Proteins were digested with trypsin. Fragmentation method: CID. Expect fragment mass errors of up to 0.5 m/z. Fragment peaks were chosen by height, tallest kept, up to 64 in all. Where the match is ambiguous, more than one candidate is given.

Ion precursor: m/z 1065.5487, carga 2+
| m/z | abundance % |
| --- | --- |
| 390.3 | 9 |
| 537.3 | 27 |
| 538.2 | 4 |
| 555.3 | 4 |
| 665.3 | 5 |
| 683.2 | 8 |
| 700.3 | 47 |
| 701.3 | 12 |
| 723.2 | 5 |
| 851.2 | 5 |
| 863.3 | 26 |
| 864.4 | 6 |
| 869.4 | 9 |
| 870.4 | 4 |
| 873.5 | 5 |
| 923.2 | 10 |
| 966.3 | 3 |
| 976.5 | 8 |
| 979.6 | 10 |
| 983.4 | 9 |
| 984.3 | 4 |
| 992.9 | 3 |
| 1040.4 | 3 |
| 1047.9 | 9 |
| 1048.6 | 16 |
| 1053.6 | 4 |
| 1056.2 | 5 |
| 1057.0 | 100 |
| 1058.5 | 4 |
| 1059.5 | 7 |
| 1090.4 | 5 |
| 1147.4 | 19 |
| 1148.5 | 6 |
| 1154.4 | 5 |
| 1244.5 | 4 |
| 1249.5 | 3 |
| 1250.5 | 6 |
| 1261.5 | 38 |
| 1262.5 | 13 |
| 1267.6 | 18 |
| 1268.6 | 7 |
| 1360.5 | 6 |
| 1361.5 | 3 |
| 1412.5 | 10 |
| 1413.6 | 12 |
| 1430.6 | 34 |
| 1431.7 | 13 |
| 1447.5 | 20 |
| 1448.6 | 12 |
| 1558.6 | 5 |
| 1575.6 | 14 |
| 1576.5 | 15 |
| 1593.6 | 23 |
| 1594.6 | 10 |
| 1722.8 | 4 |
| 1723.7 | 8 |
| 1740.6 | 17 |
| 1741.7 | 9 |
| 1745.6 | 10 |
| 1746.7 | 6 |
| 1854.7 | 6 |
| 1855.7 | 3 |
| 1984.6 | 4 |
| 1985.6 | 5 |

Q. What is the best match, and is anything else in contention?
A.
1. TALVGLQSVNGNLYYFNEK, very high, 99%

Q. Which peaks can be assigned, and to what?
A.
- y3, 390.3
- y4 or b6-H2O, 537.3
- b6, 555.3
- b7-H2O, 665.3
- b7, 683.2
- y5, 700.3
- y5 iso1, 701.3
- y6, 863.3
- y6 iso1, 864.4
- b9, 869.4
- b9 iso1, 870.4
- y15^2+, 873.5
- y16^2+, 923.2
- b10-NH3, 966.3
- y7, 976.5
- y17^2+, 979.6
- b10, 983.4
- b10 iso1, 984.3
- b11, 1040.4
- y8, 1090.4
- y9, 1147.4
- y9 iso1, 1148.5
- b12, 1154.4
- y10-NH3, 1244.5
- b13-H2O, 1249.5
- b13-NH3, 1250.5
- y10, 1261.5
- y10 iso1, 1262.5
- b13, 1267.6
- b13 iso1, 1268.6
- y11, 1360.5
- y11 iso1, 1361.5
- b14-H2O, 1412.5
- b14-NH3, 1413.6
- b14, 1430.6
- b14 iso1, 1431.7
- y12, 1447.5
- y12 iso1, 1448.6
- y13-NH3, 1558.6
- y13, 1575.6
- b15-NH3, 1576.5
- b15, 1593.6
- b15 iso1, 1594.6
- b16-H2O, 1722.8
- b16-NH3, 1723.7
- b16, 1740.6
- b16 iso1, 1741.7
- y15, 1745.6
- y15 iso1, 1746.7
- b17, 1854.7
- b17 iso1, 1855.7

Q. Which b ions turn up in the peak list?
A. b6, b7, b9, b10, b11, b12, b13, b14, b15, b16 and b17.

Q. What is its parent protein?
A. Lyzozyme M1 (1,4-beta-N-acetylmuramidase), GH25 family (SAMN02745229_03251, A0A1M6BYF4, Butyrivibrio fibrisolvens), residues 415 to 433.

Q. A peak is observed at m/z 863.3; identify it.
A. m/z 863.3 is due to y6, that is, the last 6 residues (YYFNEK), charge 1+.

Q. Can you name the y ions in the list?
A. y3, y5, y6, y7, y8, y9, y10, y11, y12, y13, y15, y16 and y17.